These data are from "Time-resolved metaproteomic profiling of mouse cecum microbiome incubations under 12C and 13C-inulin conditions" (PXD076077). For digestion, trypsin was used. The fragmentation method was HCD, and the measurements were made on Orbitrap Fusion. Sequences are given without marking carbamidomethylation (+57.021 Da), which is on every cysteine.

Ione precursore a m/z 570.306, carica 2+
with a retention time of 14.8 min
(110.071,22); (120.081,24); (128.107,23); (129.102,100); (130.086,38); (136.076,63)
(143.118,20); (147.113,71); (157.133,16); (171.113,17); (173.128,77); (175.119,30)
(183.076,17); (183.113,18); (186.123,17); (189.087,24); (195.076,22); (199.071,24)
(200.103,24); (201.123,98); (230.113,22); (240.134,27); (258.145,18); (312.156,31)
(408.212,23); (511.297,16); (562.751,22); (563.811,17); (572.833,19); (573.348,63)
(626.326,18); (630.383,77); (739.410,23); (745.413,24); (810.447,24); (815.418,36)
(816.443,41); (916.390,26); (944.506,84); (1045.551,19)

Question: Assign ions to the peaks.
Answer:
mz,ion
147.113,y(1) +K
511.297,y(4) +HVQ
626.326,y(5) +D
739.410,y(6) +L
810.447,y(7) +A
129.102,y(1)-H2O
130.086,y(1)-NH3
258.145,y(2)-NH3
199.071,b(2)-H2O
312.156,b(3)-H2O
189.087,a(2)
110.071,H immonium

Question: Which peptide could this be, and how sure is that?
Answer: ESLALDHVQK [almost certain]